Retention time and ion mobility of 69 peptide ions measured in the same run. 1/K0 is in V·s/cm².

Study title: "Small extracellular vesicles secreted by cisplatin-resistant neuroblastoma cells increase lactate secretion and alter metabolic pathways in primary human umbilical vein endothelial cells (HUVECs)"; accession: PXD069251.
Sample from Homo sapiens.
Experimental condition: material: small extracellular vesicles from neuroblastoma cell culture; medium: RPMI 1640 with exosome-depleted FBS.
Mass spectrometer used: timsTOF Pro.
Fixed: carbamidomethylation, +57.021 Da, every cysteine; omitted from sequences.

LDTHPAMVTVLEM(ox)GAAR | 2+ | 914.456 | 32.5 min | 1.119
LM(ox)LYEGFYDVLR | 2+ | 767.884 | 49.3 min | 1.027
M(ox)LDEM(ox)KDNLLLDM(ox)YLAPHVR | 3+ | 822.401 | 37.7 min | 1.033
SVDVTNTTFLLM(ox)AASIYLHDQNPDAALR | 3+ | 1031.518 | 56.8 min | 1.120
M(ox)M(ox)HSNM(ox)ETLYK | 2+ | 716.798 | 10.0 min | 0.975
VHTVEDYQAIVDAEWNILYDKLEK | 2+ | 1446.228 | 53.7 min | 1.362
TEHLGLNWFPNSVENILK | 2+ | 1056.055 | 50.5 min | 1.191
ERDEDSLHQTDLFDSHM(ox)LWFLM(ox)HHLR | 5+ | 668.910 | 37.7 min | 0.870
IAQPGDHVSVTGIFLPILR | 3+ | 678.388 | 49.9 min | 0.848
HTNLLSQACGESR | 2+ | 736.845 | 14.8 min | 0.979
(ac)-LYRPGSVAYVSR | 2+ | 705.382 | 27.0 min | 0.990
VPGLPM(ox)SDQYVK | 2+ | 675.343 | 26.4 min | 0.996
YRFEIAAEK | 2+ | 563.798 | 20.4 min | 0.877
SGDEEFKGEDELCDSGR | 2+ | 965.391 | 19.6 min | 1.104
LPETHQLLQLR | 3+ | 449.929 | 27.9 min | 0.735
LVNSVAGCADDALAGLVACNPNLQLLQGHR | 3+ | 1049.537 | 50.3 min | 1.211
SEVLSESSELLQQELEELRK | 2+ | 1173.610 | 48.7 min | 1.331
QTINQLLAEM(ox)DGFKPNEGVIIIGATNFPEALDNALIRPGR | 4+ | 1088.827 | 56.5 min | 1.226
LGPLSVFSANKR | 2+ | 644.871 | 29.8 min | 0.986
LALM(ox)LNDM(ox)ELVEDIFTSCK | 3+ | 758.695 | 55.3 min | 0.978
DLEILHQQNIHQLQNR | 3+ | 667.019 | 27.1 min | 0.900
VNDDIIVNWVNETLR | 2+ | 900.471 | 55.3 min | 1.114
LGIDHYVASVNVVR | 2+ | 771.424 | 31.8 min | 1.039
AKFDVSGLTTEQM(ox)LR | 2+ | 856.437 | 28.6 min | 1.069
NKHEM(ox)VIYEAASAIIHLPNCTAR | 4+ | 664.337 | 37.6 min | 0.942
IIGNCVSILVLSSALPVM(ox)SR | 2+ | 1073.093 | 53.4 min | 1.226
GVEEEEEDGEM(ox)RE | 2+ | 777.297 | 11.8 min | 0.974
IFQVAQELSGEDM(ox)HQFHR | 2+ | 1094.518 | 28.9 min | 1.224
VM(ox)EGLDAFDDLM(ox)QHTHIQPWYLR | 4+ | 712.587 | 44.2 min | 0.938
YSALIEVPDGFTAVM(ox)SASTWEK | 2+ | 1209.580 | 49.4 min | 1.259
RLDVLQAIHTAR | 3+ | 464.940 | 25.3 min | 0.800
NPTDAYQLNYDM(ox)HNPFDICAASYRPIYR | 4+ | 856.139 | 39.8 min | 1.041
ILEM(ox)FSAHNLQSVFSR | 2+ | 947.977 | 40.0 min | 1.181
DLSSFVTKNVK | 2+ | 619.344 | 29.1 min | 0.984
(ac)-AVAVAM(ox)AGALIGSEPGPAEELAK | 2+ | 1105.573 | 53.1 min | 1.328
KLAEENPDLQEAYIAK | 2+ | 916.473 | 24.6 min | 1.112
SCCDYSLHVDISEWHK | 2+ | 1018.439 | 30.9 min | 1.144
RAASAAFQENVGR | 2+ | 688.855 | 12.8 min | 0.957
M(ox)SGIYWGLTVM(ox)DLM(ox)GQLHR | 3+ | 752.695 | 44.8 min | 0.959
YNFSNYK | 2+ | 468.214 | 15.3 min | 0.787
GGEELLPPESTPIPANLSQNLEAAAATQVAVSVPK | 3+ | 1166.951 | 54.1 min | 1.260
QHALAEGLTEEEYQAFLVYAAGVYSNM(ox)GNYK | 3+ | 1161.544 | 54.1 min | 1.280
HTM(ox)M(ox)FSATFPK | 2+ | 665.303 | 19.7 min | 0.964
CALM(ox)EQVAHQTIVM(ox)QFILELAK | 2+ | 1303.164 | 53.9 min | 1.390
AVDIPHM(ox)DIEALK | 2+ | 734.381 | 27.7 min | 1.023
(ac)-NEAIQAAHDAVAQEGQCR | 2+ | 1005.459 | 23.9 min | 1.167
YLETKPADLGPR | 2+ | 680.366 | 18.7 min | 0.997
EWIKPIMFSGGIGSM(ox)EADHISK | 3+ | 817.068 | 37.1 min | 1.088
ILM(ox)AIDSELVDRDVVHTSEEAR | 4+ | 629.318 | 33.1 min | 0.883
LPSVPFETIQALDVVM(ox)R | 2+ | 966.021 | 52.5 min | 1.142
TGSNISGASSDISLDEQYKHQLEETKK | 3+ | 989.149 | 23.2 min | 1.066
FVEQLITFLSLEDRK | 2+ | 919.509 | 52.6 min | 1.186
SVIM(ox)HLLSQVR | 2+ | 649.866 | 33.0 min | 0.971
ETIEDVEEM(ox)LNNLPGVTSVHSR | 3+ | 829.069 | 44.8 min | 1.014
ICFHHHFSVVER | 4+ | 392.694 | 16.6 min | 0.732
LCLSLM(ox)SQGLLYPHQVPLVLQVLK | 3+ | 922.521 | 55.4 min | 1.032
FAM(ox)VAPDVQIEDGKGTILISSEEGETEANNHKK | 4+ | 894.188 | 32.2 min | 1.093
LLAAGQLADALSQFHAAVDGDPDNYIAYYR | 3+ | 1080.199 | 55.8 min | 1.048
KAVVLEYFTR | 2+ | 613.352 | 30.0 min | 0.909
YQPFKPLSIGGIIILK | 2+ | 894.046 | 49.5 min | 1.130
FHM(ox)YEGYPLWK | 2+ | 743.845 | 29.9 min | 1.006
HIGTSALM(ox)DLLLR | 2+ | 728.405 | 38.8 min | 1.054
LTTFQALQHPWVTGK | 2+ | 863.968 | 35.3 min | 1.126
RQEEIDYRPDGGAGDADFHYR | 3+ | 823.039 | 20.7 min | 0.927
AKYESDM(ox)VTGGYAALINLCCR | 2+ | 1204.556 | 37.2 min | 1.247
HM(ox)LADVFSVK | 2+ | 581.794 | 26.8 min | 0.898
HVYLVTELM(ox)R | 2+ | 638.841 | 25.2 min | 0.946
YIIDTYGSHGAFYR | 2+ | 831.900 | 29.5 min | 1.108
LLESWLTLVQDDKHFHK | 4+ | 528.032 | 39.1 min | 0.809